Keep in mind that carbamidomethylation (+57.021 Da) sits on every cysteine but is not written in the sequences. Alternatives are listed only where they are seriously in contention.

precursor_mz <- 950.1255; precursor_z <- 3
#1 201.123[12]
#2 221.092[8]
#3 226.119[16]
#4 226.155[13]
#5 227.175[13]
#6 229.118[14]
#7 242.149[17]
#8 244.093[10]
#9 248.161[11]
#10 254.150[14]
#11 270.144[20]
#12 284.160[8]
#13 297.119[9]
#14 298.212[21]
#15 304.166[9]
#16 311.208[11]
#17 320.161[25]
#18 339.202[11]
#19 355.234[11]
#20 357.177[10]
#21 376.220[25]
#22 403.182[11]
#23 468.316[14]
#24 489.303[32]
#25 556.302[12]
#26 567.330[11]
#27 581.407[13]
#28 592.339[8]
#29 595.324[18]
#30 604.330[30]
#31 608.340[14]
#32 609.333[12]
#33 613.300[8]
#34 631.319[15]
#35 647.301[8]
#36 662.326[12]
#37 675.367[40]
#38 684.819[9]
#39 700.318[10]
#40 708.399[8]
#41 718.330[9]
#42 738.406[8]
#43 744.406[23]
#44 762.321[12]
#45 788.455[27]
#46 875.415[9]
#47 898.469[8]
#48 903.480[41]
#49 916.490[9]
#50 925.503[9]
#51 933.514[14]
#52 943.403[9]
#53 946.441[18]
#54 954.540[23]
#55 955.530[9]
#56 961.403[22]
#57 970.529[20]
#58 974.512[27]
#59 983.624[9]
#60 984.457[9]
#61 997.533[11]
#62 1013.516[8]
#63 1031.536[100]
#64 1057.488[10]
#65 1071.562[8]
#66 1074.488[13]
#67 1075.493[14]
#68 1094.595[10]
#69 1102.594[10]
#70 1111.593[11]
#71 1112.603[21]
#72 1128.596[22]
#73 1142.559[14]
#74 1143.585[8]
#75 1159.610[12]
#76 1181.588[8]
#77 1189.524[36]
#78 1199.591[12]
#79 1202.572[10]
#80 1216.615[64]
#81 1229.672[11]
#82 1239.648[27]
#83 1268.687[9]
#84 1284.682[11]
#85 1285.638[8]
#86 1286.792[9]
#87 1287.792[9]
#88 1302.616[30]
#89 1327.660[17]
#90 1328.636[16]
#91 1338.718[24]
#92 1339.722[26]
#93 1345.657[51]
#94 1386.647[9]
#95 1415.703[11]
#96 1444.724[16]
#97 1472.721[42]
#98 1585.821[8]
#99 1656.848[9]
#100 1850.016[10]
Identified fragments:
201.123,int. SL
229.118,int. LN[Deamidated]
242.149,int. LQ
244.093,int. NE
248.161,y2
270.144,b3-H2O
357.177,int. LNE
376.220,y4
403.182,b4
489.303,y5
604.330,y6
675.367,y7
700.318,b7-H2O
718.330,b7
788.455,y8
903.480,y9
943.403,b9-H2O
961.403,b9
974.512,y10
1013.516,y11-H2O
1031.536,y11
1074.488,b10
1075.493,b10 M+1
1142.559,y12-NH3
1159.610,y12
1199.591,y13-NH3
1216.615,y13
1327.660,y14-H2O
1328.636,y14-NH3
1345.657,y14
1386.647,b13-H2O
1444.724,y15
Proposed peptides:
  SSLN[Deamidated]DSLNELQTTVEGQGADLADLGATK | 99%
PTMs: deamidation on N4 | Calculated monoisotopic mass: 2847.3622 Da | Mass error: -2.6 ppm | Intensity explained: 44% | Cleavages seen: 17 of 27

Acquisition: Material from Homo sapiens was analysed. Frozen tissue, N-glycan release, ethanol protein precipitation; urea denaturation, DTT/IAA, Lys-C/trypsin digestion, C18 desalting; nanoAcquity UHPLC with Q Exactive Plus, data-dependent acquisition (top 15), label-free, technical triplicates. Sample conditions: material: lung tissue; clinical group: lung adenocarcinoma tumor; method: nanoLC-MS/MS, Q Exactive Plus, data-dependent, label-free. Fragmentation = HCD.